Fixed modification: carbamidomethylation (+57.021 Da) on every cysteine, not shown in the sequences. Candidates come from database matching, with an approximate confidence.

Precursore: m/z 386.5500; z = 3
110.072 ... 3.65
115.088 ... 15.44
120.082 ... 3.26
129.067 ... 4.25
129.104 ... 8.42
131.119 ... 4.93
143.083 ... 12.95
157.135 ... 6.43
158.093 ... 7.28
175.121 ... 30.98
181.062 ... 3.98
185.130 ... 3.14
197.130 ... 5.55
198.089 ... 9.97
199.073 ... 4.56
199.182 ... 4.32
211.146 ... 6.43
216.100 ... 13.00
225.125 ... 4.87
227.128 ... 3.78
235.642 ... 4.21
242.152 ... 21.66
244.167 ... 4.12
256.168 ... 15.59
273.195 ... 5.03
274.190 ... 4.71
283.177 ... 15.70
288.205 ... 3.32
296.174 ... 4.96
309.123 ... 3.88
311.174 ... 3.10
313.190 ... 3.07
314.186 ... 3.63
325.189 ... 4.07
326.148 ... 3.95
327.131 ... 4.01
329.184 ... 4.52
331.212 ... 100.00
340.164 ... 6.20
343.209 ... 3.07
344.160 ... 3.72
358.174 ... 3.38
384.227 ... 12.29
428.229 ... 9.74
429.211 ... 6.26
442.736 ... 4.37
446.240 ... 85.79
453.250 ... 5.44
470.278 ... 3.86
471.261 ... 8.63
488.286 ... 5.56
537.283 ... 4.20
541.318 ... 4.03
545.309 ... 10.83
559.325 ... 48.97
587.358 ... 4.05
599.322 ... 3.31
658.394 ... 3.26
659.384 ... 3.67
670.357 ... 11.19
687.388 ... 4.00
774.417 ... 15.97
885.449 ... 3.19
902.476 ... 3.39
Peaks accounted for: [(175.121, "y1+ +R"), (274.190, "y2+ +V"), (331.212, "y3+ +G"), (446.240, "y4+ +D"), (559.325, "y5+ +L"), (687.388, "y6+ +Q"), (774.417, "y7+ +S"), (902.476, "y8+ +Q"), (143.083, "b2+ +AA"), (256.168, "b3+ +I"), (384.227, "b4+ +Q"), (471.261, "b5+ +S"), (599.322, "b6+ +Q"), (158.093, "y1-NH3+"), (314.186, "y3-NH3+"), (428.229, "y4-H2O+"), (429.211, "y4-NH3+"), (541.318, "y5-H2O+"), (670.357, "y6-NH3+"), (885.449, "y8-NH3+"), (442.736, "y8-H2O++"), (453.250, "b5-H2O+"), (115.088, "a2+"), (157.135, "int AI-CO"), (185.130, "int AI"), (198.089, "int QS-H2O"), (216.100, "int QS"), (242.152, "int IQ"), (311.174, "int IQS-H2O"), (313.190, "int AIQ"), (326.148, "int QSQ-H2O"), (329.184, "int IQS"), (344.160, "int QSQ")]
Plausible peptides:
* AAIQSQLDGVR	almost certain, 99%
Monoisotopic mass: 1156.6200 Da; Error: +7.0 ppm; Explained intensity: 76%; Bond coverage: 9 of 10; Taxon: Homo sapiens; Neutral mass: 1156.628 Da; Residues whose order the peaks leave open: none

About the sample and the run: The sample material stems from Homo sapiens. The sample was digested using trypsin. Dissociation method: HCD.